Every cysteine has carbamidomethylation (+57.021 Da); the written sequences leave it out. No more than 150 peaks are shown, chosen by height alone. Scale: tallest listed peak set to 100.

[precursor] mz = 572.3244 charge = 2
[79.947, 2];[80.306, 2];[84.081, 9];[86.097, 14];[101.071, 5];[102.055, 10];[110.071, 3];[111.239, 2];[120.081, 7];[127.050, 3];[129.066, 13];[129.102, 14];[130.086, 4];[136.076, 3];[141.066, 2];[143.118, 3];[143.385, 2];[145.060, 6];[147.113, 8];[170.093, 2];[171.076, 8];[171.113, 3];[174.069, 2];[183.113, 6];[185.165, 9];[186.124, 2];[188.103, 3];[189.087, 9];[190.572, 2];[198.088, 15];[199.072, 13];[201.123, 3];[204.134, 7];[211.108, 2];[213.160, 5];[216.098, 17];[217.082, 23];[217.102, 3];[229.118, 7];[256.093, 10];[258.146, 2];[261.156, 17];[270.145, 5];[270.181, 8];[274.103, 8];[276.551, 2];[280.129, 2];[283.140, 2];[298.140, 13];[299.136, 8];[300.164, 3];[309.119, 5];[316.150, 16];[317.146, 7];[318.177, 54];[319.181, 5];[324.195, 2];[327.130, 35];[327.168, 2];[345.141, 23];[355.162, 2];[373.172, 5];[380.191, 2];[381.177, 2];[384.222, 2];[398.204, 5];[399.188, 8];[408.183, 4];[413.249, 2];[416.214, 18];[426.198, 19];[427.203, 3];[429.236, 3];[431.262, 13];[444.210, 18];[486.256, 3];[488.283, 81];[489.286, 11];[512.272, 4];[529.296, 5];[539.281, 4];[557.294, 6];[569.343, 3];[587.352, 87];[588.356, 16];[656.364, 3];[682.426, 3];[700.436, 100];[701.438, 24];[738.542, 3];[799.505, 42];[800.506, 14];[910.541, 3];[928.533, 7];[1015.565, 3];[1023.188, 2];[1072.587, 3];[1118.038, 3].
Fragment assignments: y(1) +K at 147.113; y(2) +G at 204.134; y(3) +G at 261.156; y(4) +G at 318.177; y(5) +I at 431.262; y(6) +G at 488.283; y(7) +V at 587.352; y(8) +I at 700.436; y(9) +V at 799.505; b(2) +AG at 129.066; b(3) +S at 216.098; b(4) +E at 345.141; b(5) +V at 444.210; b(6) +I at 557.294; b(7) +V at 656.364; y(1)-H2O at 129.102; y(1)-NH3 at 130.086; y(2)-H2O at 186.124; y(10)-H2O at 910.541; b(3)-H2O at 198.088; b(4)-H2O at 327.130; b(5)-H2O at 426.198; b(6)-H2O at 539.281; a(2) at 101.071; a(3) at 188.103; a(4) at 317.146; a(5) at 416.214; a(6) at 529.296; internal GS-H2O at 127.050; internal GI-CO at 143.118; internal GS at 145.060; internal GI at 171.113; internal VI-CO at 185.165; internal SE-CO at 189.087; internal SE-H2O at 199.072; internal EV-CO at 201.123; internal EV-H2O at 211.108; internal VI at 213.160; internal SE at 217.082; internal EV at 229.118; internal GSE-H2O at 256.093; internal IVG at 270.181; internal GSE at 274.103; internal SEV-H2O at 298.140; internal SEV at 316.150; internal GSEV at 373.172; internal SEVI at 429.236; imm. K-NH3 at 84.081; imm. L/I at 86.097; imm. E at 102.055; b(3) isotope at 217.102; y(4) isotope at 319.181; b(5)-H2O isotope at 427.203; y(6) isotope at 489.286; y(7) isotope at 588.356; y(8) isotope at 701.438; y(9) isotope at 800.506
Candidates:
  AGSEVIVGIGGGK | 99%
Modified residues: none
Precursor error: +4.1 ppm
Share of listed intensity explained: 86%
Backbone bonds with an ion: 11 of 12
Species: Anaerostipes caccae
Measured neutral mass: 1142.634 Da
Order taken from the database: A1-G2

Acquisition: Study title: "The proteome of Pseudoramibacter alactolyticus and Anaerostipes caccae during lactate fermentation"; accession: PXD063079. Organisms in this study: Anaerostipes caccae and Pseudoramibacter alactolyticus. Conditions of this sample: material: cells; time: mid-exponential phase. Protein digestion was performed with trypsin. Peptides were fragmented with HCD and the spectra were recorded on Q Exactive.